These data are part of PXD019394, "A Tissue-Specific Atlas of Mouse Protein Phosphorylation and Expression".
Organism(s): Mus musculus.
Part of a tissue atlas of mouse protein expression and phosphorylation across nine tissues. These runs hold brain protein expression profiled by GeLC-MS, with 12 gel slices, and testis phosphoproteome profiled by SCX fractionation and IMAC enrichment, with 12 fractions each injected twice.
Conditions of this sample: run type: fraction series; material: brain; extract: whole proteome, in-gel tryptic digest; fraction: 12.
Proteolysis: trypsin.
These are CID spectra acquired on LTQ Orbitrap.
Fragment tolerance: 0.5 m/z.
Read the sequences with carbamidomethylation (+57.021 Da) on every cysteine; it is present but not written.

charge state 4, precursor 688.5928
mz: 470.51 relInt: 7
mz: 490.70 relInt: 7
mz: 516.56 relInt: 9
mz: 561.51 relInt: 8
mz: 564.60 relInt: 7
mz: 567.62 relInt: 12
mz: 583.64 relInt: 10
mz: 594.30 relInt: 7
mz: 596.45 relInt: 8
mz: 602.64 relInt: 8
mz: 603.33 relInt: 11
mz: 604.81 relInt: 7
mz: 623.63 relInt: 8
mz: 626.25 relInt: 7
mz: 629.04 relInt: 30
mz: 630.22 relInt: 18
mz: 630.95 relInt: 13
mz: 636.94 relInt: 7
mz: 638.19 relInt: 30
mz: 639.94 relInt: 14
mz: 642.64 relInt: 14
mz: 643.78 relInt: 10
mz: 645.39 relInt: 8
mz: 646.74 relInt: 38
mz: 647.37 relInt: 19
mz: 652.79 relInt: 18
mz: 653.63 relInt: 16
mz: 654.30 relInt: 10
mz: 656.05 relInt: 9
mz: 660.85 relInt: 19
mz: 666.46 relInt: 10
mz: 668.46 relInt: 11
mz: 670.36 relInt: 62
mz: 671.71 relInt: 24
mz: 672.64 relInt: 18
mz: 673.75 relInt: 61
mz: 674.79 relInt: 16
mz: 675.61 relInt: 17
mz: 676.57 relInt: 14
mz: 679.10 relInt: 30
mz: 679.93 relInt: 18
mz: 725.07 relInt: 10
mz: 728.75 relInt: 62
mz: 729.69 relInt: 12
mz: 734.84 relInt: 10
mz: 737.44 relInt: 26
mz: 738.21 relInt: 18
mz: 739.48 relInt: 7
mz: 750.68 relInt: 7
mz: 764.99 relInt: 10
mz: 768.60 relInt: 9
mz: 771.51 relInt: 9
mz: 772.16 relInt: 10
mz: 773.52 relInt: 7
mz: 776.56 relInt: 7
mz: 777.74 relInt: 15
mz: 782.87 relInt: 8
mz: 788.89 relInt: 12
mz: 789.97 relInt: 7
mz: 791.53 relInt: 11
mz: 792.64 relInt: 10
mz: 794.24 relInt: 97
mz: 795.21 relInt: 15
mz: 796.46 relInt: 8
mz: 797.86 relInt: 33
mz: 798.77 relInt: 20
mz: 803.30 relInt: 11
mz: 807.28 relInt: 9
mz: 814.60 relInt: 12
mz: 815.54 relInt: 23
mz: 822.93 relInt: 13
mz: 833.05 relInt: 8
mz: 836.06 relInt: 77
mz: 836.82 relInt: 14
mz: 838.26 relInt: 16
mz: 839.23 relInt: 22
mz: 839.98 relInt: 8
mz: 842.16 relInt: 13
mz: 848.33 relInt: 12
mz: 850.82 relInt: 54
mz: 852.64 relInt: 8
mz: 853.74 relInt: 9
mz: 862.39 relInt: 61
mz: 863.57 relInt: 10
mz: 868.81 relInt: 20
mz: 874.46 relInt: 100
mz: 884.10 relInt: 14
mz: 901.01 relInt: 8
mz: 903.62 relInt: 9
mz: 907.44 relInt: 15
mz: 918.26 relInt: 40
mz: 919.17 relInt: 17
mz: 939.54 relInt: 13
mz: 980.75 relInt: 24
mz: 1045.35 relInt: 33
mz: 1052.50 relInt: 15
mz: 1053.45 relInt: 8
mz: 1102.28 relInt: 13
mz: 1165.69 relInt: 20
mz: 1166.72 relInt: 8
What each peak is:
* 594.30 = y10^2+
* 673.75 = y12^2+ +AS
* 737.44 = y13^2+ +Q
* 794.24 = y14^2+ +L
* 850.82 = y15^2+ +L
* 980.75 = y17^2+ +FL
* 1045.35 = y18^2+ +E
* 797.86 = y21^3+ +STI
* 836.06 = y22^3+ +N[Deamidated]
* 874.46 = y23^3+ +D
* 1052.50 = b9
* 1165.69 = b10 +L
* 739.48 = b13^2+ +LQA
* 782.87 = b14^2+ +S
* 645.39 = b6-H2O
* 1053.45 = b9 iso1
* 1166.72 = b10 iso1
Possible identities:
1. MDN[Deamidated]STIEFLLLQASDGIHHWTPPK: 75%
Precursor neutral mass: 2750.342 Da